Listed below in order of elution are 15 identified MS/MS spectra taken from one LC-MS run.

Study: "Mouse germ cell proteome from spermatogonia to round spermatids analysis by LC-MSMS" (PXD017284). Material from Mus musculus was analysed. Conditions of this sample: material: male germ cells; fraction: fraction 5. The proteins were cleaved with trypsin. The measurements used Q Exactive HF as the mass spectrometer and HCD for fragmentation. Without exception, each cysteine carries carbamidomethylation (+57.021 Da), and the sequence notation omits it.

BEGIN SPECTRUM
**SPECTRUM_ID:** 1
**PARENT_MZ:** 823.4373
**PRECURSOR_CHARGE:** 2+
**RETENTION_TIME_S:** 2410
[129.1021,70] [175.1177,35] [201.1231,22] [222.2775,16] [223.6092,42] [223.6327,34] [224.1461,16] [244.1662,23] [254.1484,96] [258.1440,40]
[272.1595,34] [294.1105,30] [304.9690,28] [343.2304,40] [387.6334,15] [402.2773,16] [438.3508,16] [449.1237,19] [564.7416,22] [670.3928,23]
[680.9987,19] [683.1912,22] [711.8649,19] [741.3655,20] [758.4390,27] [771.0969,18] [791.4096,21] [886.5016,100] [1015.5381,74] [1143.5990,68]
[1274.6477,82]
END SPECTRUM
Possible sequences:
#1 ISAVMQEGAASLSRPK via the M+1 peak, probability 99%
PTMs: none
Intensity explained: 61%
Stretches of unproven order: I1-S2, G8-A9, A10-R14, P15-K16
Peak identities: 129.1021: y(1)-H2O, 201.1231: b(2), 244.1662: y(2), 254.1484: b(3)-H2O, 258.1440: internal SAV, 272.1595: b(3), 670.3928: y(6)-NH3, 741.3655: b(7)-H2O, 758.4390: y(7), 886.5016: y(9), 1015.5381: y(10), 1143.5990: y(11), 1274.6477: y(12)

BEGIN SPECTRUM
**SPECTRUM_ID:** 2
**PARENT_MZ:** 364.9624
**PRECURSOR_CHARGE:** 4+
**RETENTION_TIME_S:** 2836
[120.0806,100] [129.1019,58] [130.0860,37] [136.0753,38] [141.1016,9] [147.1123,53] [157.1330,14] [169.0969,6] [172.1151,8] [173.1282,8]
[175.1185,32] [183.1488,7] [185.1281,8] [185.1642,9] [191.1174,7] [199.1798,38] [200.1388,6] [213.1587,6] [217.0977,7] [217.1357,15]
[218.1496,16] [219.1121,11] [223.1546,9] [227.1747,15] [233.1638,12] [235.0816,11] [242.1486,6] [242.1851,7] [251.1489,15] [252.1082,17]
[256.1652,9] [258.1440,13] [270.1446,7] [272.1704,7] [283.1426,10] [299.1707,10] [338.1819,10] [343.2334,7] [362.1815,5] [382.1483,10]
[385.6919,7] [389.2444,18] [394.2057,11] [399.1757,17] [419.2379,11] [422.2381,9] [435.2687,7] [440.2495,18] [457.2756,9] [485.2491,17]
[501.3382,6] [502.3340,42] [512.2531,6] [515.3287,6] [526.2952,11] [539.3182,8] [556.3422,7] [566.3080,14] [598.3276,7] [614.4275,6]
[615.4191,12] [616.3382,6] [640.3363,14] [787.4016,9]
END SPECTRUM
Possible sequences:
#1 KLTNVLFNHLEK via the M+1 peak, probability 99%
PTMs: none
Intensity explained: 41%
Stretches of unproven order: K1-L2, H9-E11
Peak identities: 120.0806: immonium F, 129.1019: y(1)-H2O, 130.0860: y(1)-NH3, 147.1123: y(1), 242.1851: b(2), 258.1440: y(2)-H2O, 343.2334: b(3), 385.6919: y(6)-NH3++, 394.2057: y(6)++, 399.1757: internal FNH, 440.2495: b(4)-NH3, 457.2756: b(4), 526.2952: y(4), 539.3182: b(5)-NH3, 556.3422: b(5), 640.3363: y(5), 787.4016: y(6)

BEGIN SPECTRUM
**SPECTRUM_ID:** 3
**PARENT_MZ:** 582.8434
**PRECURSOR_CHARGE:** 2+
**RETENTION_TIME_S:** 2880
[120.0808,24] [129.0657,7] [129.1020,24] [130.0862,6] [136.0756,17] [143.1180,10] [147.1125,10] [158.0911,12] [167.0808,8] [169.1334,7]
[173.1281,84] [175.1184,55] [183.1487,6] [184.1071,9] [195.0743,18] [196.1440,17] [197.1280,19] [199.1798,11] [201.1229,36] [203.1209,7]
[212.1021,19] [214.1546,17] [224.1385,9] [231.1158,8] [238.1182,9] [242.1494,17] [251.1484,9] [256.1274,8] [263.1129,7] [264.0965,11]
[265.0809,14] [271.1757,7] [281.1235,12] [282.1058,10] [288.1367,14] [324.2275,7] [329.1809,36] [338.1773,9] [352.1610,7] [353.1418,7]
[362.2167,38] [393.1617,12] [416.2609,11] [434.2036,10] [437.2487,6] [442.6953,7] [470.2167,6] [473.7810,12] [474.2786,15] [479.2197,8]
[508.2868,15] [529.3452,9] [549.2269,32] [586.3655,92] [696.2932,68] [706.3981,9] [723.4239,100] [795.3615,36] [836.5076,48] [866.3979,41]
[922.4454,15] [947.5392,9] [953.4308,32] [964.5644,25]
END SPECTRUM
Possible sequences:
#1 SLQLHGLQLR, probability 99%
PTMs: none
Precursor mass error: -4.5 ppm
Intensity explained: 49%
Stretches of unproven order: S1-L2, Q8-L9
Peak identities: 158.0911: y(1)-NH3, 173.1281: a(2), 175.1184: y(1), 201.1229: b(2), 214.1546: internal LQ-CO, 242.1494: internal LQ, 251.1484: internal LH, 271.1757: y(2)-NH3, 329.1809: b(3), 362.2167: y(6)++, 416.2609: y(3), 474.2786: y(8)-NH3++, 529.3452: y(4), 586.3655: y(5), 706.3981: y(6)-NH3, 723.4239: y(6), 836.5076: y(7), 947.5392: y(8)-NH3, 964.5644: y(8)

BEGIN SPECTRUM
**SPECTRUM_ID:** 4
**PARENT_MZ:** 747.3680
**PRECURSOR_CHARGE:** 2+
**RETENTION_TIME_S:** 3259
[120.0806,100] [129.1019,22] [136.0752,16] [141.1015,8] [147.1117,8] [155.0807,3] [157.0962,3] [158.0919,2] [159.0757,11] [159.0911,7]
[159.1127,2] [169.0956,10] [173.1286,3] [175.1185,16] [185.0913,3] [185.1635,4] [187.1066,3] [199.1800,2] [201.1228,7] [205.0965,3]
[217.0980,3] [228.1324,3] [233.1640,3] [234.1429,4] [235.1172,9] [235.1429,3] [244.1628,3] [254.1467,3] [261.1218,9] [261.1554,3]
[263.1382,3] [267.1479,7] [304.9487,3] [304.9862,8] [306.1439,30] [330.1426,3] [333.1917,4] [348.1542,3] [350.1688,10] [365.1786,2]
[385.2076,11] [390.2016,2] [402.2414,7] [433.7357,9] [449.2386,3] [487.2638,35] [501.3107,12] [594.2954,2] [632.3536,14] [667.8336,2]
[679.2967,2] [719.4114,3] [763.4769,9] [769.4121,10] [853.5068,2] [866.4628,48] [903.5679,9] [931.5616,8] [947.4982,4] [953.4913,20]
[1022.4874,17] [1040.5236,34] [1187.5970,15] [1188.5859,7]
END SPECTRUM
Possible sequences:
#1 TGFFSSPHMVQVR via the M+1 peak, probability 99%
PTMs: none
Intensity explained: 57%
Stretches of unproven order: T1-G2, Q11-V12
Peak identities: 120.0806: immonium F, 157.0962: internal SP-CO, 158.0919: y(1)-NH3, 159.0757: b(2), 175.1185: y(1), 185.0913: internal SP, 205.0965: internal GF, 228.1324: internal VQ, 235.1172: internal PH, 306.1439: b(3), 385.2076: y(6)++, 402.2414: y(3), 433.7357: y(7)++, 501.3107: y(4), 594.2954: y(10)++, 632.3536: y(5), 667.8336: y(11)++, 769.4121: y(6), 866.4628: y(7), 953.4913: y(8), 1040.5236: y(9), 1187.5970: y(10)

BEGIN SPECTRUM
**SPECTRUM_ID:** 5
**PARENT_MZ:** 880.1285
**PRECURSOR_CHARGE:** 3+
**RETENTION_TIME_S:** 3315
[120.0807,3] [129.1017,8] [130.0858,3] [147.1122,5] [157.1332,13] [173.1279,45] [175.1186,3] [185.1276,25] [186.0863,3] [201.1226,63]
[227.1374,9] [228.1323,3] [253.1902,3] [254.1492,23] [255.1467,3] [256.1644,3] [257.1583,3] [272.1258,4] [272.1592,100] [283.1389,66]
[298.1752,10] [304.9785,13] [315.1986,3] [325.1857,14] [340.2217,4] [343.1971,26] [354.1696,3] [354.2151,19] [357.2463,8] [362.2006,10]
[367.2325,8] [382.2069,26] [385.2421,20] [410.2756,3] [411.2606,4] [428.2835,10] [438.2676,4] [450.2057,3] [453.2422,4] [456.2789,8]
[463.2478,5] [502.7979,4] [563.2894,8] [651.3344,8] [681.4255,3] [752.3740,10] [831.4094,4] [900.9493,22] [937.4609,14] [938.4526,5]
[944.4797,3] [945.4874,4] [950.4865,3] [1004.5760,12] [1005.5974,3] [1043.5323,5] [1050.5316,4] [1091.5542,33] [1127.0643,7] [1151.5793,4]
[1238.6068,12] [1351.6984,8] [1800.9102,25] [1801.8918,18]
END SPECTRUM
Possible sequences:
#1 SLALAPGQVPTGGHLSTLGQTSTTSQK via the M+1 peak, probability 99%
PTMs: none
Intensity explained: 80%
Stretches of unproven order: S1-L2, P6-Q8, P10-H14, G19-Q20, S22-T23, S25-Q26
Peak identities: 129.1017: y(1)-H2O, 130.0858: y(1)-NH3, 147.1122: y(1), 157.1332: internal LA-CO, 173.1279: a(2), 185.1276: internal LA, 186.0863: internal GQ, 201.1226: b(2), 228.1323: internal QV, 254.1492: b(3)-H2O, 256.1644: internal ALA, 257.1583: y(2)-H2O, 272.1592: b(3), 283.1389: internal PGQ, 298.1752: internal VPT, 325.1857: internal QVP, 357.2463: a(4), 362.2006: y(3), 367.2325: b(4)-H2O, 382.2069: internal PGQV, 385.2421: b(4), 428.2835: a(5), 438.2676: b(5)-H2O, 450.2057: internal PTGGH, 456.2789: b(5), 463.2478: y(4), 563.2894: internal PTGGHL, 651.3344: y(6), 752.3740: y(7), 900.9493: y(18)++, 937.4609: y(9), 950.4865: y(19)++, 1050.5316: y(10), 1091.5542: y(22)++, 1127.0643: y(23)++, 1151.5793: y(11), 1238.6068: y(12), 1351.6984: y(13), 1800.9102: y(18)

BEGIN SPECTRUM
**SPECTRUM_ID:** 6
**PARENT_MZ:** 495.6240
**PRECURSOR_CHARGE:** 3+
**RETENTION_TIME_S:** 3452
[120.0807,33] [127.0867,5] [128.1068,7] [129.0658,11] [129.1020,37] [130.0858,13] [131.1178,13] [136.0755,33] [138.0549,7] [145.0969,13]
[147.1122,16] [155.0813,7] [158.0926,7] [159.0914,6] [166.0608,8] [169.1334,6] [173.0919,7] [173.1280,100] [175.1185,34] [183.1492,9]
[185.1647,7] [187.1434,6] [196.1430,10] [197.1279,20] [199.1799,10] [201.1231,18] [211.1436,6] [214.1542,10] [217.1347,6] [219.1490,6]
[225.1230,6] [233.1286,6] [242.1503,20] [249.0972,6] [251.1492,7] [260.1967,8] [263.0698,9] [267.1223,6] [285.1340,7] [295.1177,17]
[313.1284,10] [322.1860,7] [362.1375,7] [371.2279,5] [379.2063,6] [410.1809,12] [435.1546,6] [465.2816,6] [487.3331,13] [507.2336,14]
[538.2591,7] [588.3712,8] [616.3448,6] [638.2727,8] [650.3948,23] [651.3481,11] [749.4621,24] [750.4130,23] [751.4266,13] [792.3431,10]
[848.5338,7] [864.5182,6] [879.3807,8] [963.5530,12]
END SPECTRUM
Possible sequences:
#1 QILQHLYTVQLK via the M+1 peak, probability 99%
PTMs: none
Intensity explained: 22%
Stretches of unproven order: Q1-I2, L3-H5, T8-Q10
Peak identities: 129.1020: y(1)-H2O, 130.0858: y(1)-NH3, 136.0755: immonium Y, 147.1122: y(1), 214.1542: a(2), 225.1230: b(2)-NH3, 242.1503: b(2), 260.1967: y(2), 371.2279: y(3)-NH3, 465.2816: b(4)-H2O, 588.3712: y(5), 751.4266: y(6), 864.5182: y(7)

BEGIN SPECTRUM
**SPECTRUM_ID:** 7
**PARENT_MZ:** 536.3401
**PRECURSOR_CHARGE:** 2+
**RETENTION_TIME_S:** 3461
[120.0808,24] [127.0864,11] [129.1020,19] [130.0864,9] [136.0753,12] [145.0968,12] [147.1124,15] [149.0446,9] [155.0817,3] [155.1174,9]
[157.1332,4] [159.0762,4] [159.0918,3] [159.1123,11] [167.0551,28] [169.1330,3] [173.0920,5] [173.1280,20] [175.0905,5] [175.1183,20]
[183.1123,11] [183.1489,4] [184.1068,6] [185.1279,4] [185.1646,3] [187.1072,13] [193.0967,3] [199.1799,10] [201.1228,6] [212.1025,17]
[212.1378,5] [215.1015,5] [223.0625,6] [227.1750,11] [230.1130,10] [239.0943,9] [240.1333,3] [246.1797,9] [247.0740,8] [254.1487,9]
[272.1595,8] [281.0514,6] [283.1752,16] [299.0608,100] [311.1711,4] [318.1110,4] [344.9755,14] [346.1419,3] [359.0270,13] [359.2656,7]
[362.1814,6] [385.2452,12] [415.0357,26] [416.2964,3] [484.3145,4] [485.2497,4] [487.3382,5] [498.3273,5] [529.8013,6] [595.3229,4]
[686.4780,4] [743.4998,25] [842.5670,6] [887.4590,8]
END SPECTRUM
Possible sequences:
#1 AGTVGTLLIVK, probability 99%
PTMs: none
Precursor mass error: -4.0 ppm
Intensity explained: 18%
Stretches of unproven order: A1-T3, T6-L8
Peak identities: 129.1020: y(1)-H2O, 130.0864: y(1)-NH3, 147.1124: y(1), 212.1025: b(3)-H2O, 230.1130: b(3), 246.1797: y(2), 311.1711: b(4)-H2O, 359.2656: y(3), 686.4780: y(6), 743.4998: y(7), 842.5670: y(8)

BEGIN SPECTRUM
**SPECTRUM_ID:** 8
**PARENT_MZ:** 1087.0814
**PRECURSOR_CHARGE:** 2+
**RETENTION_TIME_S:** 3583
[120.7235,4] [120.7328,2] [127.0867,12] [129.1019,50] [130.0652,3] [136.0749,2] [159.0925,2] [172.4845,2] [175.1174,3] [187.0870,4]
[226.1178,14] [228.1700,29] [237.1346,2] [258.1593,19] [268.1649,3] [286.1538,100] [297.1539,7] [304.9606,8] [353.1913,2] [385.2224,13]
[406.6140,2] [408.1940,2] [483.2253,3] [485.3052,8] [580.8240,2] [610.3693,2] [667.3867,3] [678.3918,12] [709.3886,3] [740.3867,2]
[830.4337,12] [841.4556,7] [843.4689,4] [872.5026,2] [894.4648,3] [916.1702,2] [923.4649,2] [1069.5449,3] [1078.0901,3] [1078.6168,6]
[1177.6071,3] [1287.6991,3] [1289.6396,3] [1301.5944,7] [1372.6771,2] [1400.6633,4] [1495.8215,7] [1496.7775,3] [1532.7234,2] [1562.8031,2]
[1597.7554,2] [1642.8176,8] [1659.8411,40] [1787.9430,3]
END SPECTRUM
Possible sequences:
#1 VWVKPGAEQSFLYGNHVLK via the M+1 peak, probability 90%
PTMs: none
Intensity explained: 68%
Stretches of unproven order: V1-W2, A7-G14, N15-K19
Peak identities: 129.1019: y(1)-H2O, 136.0749: immonium Y, 159.0925: immonium W, 226.1178: internal PGA, 228.1700: internal VK, 237.1346: internal HV, 258.1593: a(2), 286.1538: b(2), 385.2224: b(3), 610.3693: b(5), 667.3867: b(6), 830.4337: y(15)++, 894.4648: y(16)++, 1287.6991: y(11)-H2O, 1562.8031: b(14), 1642.8176: y(15)-NH3, 1659.8411: y(15), 1787.9430: y(16)

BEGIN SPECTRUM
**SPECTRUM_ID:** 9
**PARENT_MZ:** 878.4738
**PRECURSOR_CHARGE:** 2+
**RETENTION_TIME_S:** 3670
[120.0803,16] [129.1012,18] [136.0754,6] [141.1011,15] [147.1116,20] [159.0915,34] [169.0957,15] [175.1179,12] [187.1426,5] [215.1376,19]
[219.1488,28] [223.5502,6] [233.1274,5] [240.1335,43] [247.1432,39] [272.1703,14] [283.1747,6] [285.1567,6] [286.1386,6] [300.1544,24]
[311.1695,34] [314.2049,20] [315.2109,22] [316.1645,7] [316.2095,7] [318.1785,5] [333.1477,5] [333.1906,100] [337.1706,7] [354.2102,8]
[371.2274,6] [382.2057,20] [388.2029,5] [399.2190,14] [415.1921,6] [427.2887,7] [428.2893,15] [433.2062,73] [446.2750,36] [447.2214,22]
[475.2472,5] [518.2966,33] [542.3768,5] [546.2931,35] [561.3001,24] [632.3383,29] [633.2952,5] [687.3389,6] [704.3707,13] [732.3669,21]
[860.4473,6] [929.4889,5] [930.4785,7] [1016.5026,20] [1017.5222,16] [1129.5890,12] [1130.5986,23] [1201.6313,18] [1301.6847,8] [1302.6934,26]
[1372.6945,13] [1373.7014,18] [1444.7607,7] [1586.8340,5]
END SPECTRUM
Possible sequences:
#1 APAAAATALSSSICPLPR via the M+2 peak, probability 90%
PTMs: only the fixed ones
Intensity explained: 26%
Stretches of unproven order: A1-P2, T7-A8, S11-L16
Peak identities: 141.1011: a(2), 169.0957: b(2), 175.1179: y(1), 240.1335: b(3), 272.1703: y(2), 283.1747: a(4), 311.1695: b(4), 354.2102: a(5), 382.2057: b(5), 929.4889: y(8), 1016.5026: y(9), 1129.5890: y(10), 1130.5986: y(10) iso1, 1301.6847: y(12), 1302.6934: y(12) iso1, 1372.6945: y(13), 1373.7014: y(13) iso1

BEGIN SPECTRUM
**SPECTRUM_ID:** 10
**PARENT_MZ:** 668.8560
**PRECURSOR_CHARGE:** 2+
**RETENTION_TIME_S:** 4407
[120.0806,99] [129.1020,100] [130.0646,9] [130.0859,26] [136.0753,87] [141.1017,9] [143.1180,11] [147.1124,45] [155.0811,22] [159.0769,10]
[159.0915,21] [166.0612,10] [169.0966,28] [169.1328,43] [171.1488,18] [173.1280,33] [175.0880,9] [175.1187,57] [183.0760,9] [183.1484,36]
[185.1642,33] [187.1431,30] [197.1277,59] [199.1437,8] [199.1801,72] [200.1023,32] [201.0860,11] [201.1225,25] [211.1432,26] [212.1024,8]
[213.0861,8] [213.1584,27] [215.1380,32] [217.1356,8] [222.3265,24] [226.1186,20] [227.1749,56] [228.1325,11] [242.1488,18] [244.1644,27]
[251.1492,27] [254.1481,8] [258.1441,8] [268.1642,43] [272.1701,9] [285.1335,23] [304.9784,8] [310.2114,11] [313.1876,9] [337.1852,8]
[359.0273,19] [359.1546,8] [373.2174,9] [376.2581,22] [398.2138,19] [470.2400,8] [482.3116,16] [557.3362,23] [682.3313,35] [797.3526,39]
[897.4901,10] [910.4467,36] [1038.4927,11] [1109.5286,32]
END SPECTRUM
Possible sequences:
#1 LLAQIDASMFAR via the M+1 peak, probability 99%
PTMs: none
Intensity explained: 27%
Stretches of unproven order: A7-A11
Peak identities: 120.0806: immonium F, 175.1187: y(1), 199.1801: a(2), 227.1749: b(2), 313.1876: internal LAQ, 682.3313: y(6), 797.3526: y(7), 910.4467: y(8), 1038.4927: y(9), 1109.5286: y(10)

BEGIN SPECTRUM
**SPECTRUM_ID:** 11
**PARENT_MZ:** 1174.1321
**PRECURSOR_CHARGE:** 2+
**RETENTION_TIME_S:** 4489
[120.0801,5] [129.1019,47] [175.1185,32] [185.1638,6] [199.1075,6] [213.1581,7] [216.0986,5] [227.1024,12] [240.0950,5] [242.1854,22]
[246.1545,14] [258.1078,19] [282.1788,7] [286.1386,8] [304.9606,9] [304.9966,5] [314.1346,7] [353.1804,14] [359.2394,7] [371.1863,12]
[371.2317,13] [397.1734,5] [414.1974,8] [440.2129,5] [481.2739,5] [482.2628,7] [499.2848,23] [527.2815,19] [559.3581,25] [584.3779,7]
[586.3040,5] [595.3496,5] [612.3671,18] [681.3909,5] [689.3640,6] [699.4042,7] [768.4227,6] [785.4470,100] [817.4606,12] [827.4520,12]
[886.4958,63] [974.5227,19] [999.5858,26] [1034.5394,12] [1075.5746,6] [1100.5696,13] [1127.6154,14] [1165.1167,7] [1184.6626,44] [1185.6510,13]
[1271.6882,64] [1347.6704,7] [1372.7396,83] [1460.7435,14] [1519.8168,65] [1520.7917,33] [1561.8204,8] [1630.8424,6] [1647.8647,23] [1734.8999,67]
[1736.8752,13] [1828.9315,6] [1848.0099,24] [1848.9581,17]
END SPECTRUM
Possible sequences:
#1 LKEQLSQFTSGQITPESLLAR via the M+1 peak, probability 98%
PTMs: none
Intensity explained: 74%
Stretches of unproven order: L1-K2, G11-Q12, P15-E16, S17-L18
Peak identities: 120.0801: immonium F, 175.1185: y(1), 199.1075: internal TP, 216.0986: internal SQ, 227.1024: internal PE, 240.0950: internal EQ-H2O, 242.1854: b(2), 246.1545: y(2), 258.1078: internal EQ, 314.1346: internal PES, 359.2394: y(3), 371.2317: b(3), 481.2739: b(4)-H2O, 482.2628: b(4)-NH3, 499.2848: b(4), 559.3581: y(5), 584.3779: a(5), 595.3496: b(5)-NH3, 612.3671: b(5), 681.3909: b(6)-H2O, 699.4042: b(6), 768.4227: y(7)-NH3, 785.4470: y(7), 827.4520: b(7), 886.4958: y(8), 974.5227: b(8), 999.5858: y(9), 1075.5746: b(9), 1165.1167: precursor-NH3++, 1184.6626: y(11), 1271.6882: y(12), 1347.6704: b(12), 1372.7396: y(13), 1519.8168: y(14), 1561.8204: b(14), 1630.8424: y(15)-NH3, 1647.8647: y(15), 1734.8999: y(16), 1848.0099: y(17)

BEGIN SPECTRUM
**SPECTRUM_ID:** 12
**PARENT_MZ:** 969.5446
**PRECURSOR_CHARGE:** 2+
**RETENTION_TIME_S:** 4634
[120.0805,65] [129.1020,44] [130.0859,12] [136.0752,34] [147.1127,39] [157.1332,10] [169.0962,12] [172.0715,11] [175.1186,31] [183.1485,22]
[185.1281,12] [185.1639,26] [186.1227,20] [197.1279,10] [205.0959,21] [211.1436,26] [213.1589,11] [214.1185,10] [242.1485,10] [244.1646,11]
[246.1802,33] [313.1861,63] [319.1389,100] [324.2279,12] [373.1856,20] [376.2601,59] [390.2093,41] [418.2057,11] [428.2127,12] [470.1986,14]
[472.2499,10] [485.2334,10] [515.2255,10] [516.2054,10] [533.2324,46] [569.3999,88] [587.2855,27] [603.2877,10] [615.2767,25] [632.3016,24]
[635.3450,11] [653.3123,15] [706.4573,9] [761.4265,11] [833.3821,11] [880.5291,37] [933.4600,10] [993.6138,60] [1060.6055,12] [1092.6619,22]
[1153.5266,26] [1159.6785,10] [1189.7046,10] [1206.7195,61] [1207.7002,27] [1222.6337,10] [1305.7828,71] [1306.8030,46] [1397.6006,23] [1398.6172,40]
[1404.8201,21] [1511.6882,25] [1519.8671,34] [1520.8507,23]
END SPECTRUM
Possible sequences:
#1 FGNVDVVNVLSSHPLIVK via the M+1 peak, probability 99%
PTMs: none
Intensity explained: 64%
Stretches of unproven order: F1-G2, P14-I16
Peak identities: 120.0805: immonium F, 129.1020: y(1)-H2O, 130.0859: y(1)-NH3, 147.1127: y(1), 172.0715: internal GN, 183.1485: internal PL-CO, 185.1639: internal VL-CO, 186.1227: internal NV-CO, 205.0959: b(2), 211.1436: internal PL, 213.1589: internal VL, 214.1185: internal NV, 246.1802: y(2), 313.1861: internal VVN, 319.1389: b(3), 324.2279: internal PLI, 390.2093: a(4), 418.2057: b(4), 428.2127: internal NVDV, 515.2255: b(5)-H2O, 516.2054: b(5)-NH3, 533.2324: b(5), 569.3999: y(5), 615.2767: b(6)-NH3, 632.3016: b(6), 706.4573: y(6), 880.5291: y(8), 993.6138: y(9), 1092.6619: y(10), 1206.7195: y(11), 1305.7828: y(12), 1519.8671: y(14)

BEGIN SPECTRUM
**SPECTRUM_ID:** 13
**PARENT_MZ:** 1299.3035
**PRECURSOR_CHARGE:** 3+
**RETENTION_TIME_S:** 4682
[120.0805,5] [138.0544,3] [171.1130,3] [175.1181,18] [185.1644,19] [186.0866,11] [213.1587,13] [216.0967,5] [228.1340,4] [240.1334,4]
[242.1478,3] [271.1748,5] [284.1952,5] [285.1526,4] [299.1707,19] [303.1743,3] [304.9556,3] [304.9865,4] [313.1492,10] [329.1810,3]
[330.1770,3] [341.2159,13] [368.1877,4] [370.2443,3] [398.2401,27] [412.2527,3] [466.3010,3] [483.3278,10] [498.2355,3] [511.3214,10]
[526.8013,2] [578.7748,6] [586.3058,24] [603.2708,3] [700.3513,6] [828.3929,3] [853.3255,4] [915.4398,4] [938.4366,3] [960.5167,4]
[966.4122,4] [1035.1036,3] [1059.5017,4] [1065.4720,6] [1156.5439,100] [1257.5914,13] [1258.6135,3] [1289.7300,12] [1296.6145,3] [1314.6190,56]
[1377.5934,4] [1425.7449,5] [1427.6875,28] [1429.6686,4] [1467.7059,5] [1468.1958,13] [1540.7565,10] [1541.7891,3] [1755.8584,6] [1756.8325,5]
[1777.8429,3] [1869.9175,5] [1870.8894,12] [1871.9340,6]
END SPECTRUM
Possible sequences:
#1 LVQGISFSQPTCPEHMLVNSQLLGTPGSSQNPWQR via the M+2 peak, probability 95%
PTMs: only the fixed ones
Intensity explained: 80%
Stretches of unproven order: L1-V2, S6-Q9, P10-V18, S20-Q21, G27-S28, S29-Q30, P32-W33
Peak identities: 120.0805: immonium F, 171.1130: internal GI, 175.1181: y(1), 185.1644: a(2), 186.0866: internal QG, 213.1587: b(2), 216.0967: internal SQ, 228.1340: internal VQ, 242.1478: internal QL, 284.1952: internal LLG, 285.1526: internal VQG, 299.1707: internal QGI, 303.1743: y(2), 313.1492: internal SQP, 329.1810: internal SQL, 341.2159: b(3), 370.2443: a(4), 398.2401: b(4), 412.2527: internal QLLG, 483.3278: a(5), 511.3214: b(5), 578.7748: y(10)++, 586.3058: y(4), 700.3513: y(5), 915.4398: y(7), 960.5167: b(9), 1059.5017: y(9), 1156.5439: y(10), 1257.5914: y(11), 1296.6145: y(12)-H2O, 1314.6190: y(12), 1427.6875: y(13), 1467.7059: y(26)++, 1468.1958: y(26)++ iso1, 1540.7565: y(14), 1755.8584: y(16), 1869.9175: y(17)

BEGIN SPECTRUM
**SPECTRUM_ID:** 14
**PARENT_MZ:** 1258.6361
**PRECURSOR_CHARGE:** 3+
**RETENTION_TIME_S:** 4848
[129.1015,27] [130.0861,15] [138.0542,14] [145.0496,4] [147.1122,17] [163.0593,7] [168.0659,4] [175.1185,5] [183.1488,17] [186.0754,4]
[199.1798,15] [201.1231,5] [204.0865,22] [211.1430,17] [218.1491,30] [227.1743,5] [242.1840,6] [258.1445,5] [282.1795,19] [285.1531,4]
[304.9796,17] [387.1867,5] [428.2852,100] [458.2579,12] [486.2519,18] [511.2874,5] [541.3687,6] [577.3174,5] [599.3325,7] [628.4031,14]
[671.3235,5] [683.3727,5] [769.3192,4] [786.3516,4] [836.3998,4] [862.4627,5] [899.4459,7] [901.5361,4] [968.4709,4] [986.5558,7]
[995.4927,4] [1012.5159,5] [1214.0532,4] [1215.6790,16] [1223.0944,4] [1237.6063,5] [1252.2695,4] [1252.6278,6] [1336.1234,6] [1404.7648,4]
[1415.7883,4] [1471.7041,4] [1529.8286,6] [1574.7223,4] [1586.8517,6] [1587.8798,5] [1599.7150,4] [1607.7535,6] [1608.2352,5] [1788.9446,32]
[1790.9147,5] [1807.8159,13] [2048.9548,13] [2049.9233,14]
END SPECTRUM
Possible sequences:
#1 LLDNMAEFFRPTEQDLQHGNSINSLSSVSLPLAK via the M+2 peak, probability 90%
PTMs: none
Intensity explained: 59%
Stretches of unproven order: D3-R10, P11-D15, L16-Q17, S21-I22, S24-L25, S26-V28, P31-L32
Peak identities: 129.1015: y(1)-H2O, 130.0861: y(1)-NH3, 147.1122: y(1), 183.1488: internal LP-CO, 199.1798: a(2), 201.1231: y(2)-NH3, 211.1430: internal LP, 218.1491: y(2), 227.1743: b(2), 282.1795: internal PLA, 428.2852: y(4), 541.3687: y(5), 599.3325: y(12)-H2O++, 628.4031: y(6), 862.4627: y(17)++, 901.5361: y(9), 1214.0532: b(21)-NH3++, 1215.6790: y(12), 1237.6063: b(10), 1252.2695: precursor-NH3+++, 1336.1234: b(23)++, 1415.7883: y(14), 1529.8286: y(15), 1586.8517: y(16), 1607.7535: b(29)-NH3++, 1807.8159: b(15), 2048.9548: b(17)

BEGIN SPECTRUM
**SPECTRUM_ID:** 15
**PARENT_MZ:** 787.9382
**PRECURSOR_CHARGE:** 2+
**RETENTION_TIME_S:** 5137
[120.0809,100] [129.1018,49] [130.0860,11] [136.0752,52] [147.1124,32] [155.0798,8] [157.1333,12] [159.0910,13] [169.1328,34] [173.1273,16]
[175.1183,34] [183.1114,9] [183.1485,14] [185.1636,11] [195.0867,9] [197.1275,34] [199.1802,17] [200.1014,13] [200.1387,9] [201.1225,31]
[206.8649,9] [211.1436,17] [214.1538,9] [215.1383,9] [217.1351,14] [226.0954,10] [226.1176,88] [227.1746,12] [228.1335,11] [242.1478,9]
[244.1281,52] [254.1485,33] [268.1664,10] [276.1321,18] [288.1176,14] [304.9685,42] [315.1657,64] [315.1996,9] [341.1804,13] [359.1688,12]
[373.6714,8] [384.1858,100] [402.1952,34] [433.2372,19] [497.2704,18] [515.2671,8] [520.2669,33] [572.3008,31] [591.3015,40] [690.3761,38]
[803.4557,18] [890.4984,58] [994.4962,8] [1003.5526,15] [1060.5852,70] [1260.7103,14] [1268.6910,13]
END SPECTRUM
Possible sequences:
#1 (+43.01)-SLASLGLSLVASGGTAK, probability 90%
PTMs: carbamylation on the N-terminus
Precursor mass error: -3.6 ppm
Intensity explained: 54%
Stretches of unproven order: S1-L2, G13-A16
Peak identities: 129.1018: y(1)-H2O, 130.0860: y(1)-NH3, 147.1124: y(1), 200.1387: y(2)-H2O, 201.1225: y(2)-NH3, 226.1176: b(2)-H2O, 244.1281: b(2), 315.1657: b(3), 384.1858: b(4)-H2O, 402.1952: b(4), 433.2372: y(5), 497.2704: b(5)-H2O, 520.2669: y(6), 572.3008: b(6), 591.3015: y(7), 690.3761: y(8), 803.4557: y(9), 890.4984: y(10), 1060.5852: y(12), 1260.7103: y(14)